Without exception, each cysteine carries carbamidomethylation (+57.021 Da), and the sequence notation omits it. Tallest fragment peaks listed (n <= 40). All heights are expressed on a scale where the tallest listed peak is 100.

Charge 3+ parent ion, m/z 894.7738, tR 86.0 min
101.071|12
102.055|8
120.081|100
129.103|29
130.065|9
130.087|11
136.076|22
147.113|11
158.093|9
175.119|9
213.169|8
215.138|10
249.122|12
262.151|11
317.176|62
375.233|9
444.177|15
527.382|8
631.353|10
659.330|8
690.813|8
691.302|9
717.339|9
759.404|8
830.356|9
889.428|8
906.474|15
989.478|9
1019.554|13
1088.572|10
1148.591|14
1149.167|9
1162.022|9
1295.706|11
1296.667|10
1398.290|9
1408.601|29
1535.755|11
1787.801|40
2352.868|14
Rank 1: ITIAQCEAGEQWFELFQQQLSR
Estimated confidence: 0.90
Modified residues: only the fixed ones
Error: +3.3 ppm
Intensity explained: 39%
Protein: M18 family aminopeptidase (HMPREF9195_01583, A0AA87NQY1)
Protein positions: 291-312
Order not shown by the fragments: I1-T2, I3-F13
Assignments:
101.071|12 (imm. Q)
102.055|8 (imm. E)
120.081|100 (imm. F)
129.103|29 (n/a)
130.065|9 (n/a)
130.087|11 (n/a)
136.076|22 (n/a)
147.113|11 (n/a)
158.093|9 (y1-NH3)
175.119|9 (y1)
213.169|8 (n/a)
215.138|10 (b2)
249.122|12 (n/a)
262.151|11 (y2)
317.176|62 (n/a)
375.233|9 (y3)
444.177|15 (n/a)
527.382|8 (n/a)
631.353|10 (y5)
659.330|8 (n/a)
690.813|8 (n/a)
691.302|9 (n/a)
717.339|9 (n/a)
759.404|8 (y6)
830.356|9 (n/a)
889.428|8 (y14-H2O^2+)
906.474|15 (y7)
989.478|9 (y16-H2O^2+)
1019.554|13 (y8)
1088.572|10 (n/a)
1148.591|14 (y9)
1149.167|9 (n/a)
1162.022|9 (n/a)
1295.706|11 (n/a)
1296.667|10 (n/a)
1398.290|9 (n/a)
1408.601|29 (n/a)
1535.755|11 (n/a)
1787.801|40 (n/a)
2352.868|14 (n/a)

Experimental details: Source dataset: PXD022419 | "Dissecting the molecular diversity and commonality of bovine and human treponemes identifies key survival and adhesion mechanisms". Sample details: material: cell pellet. The digestion used trypsin. The experiment used Q Exactive as its mass spectrometer.